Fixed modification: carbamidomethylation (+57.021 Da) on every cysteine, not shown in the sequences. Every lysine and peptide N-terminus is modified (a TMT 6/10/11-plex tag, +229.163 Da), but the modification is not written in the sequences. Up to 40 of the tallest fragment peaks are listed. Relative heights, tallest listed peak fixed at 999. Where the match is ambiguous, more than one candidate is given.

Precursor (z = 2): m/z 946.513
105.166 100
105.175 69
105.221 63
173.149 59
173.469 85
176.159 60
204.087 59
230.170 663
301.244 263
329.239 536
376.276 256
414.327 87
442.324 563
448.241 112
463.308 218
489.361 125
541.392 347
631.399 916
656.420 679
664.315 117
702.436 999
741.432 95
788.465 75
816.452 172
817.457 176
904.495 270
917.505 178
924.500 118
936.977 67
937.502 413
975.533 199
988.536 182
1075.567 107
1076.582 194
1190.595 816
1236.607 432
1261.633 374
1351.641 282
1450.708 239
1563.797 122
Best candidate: VIVDCTASDAPASK, probability 99%
Modified residues: only the fixed ones
Molecular formula: C75[13C]8H140N18[15N]2O27S
Theoretical neutral mass: 1891.0127 Da
Intensity explained: 89%
Protein: ACT domain-containing protein (CHLRE_18g749447v5, A0A2K3CNJ5)
Location: 651-664
Taxon: Chlamydomonas reinhardtii
Fragment ions:
- 230.17: intact tag
- 301.24: a(1)
- 329.24: b(1)
- 376.28: y(1)
- 414.33: a(2)
- 442.32: b(2)
- 463.31: y(2)
- 541.39: b(3)
- 631.40: y(4)
- 656.42: b(4)
- 702.44: y(5)
- 816.45: b(5)
- 817.46: y(6)
- 904.50: y(7)
- 917.51: b(6)
- 937.50: precursor-H2O(2+)
- 975.53: y(8)
- 988.54: b(7)
- 1075.57: b(8)
- 1076.58: y(9)
- 1190.60: b(9)
- 1236.61: y(10)
- 1261.63: b(10)
- 1351.64: y(11)
- 1450.71: y(12)
- 1563.80: y(13)

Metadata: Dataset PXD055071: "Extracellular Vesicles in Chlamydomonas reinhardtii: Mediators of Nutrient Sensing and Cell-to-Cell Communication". The specimen is from Chlamydomonas reinhardtii. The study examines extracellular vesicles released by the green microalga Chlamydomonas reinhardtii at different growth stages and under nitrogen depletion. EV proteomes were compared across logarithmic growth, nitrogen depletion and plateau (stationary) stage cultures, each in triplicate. Recorded for this sample: material: extracellular vesicles from culture medium. The peptides come from proteins digested with trypsin. Instrument used: Orbitrap Fusion. Fragmentation used: HCD.